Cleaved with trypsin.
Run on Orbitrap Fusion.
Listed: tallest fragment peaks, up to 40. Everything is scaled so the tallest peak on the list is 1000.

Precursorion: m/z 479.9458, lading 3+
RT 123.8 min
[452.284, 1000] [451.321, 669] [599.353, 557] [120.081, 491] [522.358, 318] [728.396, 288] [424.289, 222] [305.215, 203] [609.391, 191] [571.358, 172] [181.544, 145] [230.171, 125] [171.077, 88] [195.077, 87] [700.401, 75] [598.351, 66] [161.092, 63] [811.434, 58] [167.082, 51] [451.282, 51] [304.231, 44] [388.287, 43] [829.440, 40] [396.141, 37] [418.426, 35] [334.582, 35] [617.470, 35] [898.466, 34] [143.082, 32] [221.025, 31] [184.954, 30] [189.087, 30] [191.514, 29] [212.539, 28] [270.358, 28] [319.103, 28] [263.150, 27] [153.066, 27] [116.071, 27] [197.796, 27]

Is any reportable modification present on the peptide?
Yes. To be listed: a TMTpro tag on the N-terminus and a TMTpro tag on K7.

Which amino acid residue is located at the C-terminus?
Lysine [K].

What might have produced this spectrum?
* [TMTpro]-FFETSAK[TMTpro] | 0.99

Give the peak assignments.
452.284 (b1), 451.321 (y1), 599.353 (b2), 120.081 (Imm-F), 522.358 (y2), 728.396 (b3), 424.289 (a1), 305.215 (intact tag), 609.391 (y3), 571.358 (a2), 171.077 (int TS-H2O), 700.401 (a3), 161.092 (int TS-CO), 811.434 (b4-H2O), 829.440 (b4), 898.466 (b5-H2O), 189.087 (int TS)

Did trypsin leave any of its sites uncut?
No, none.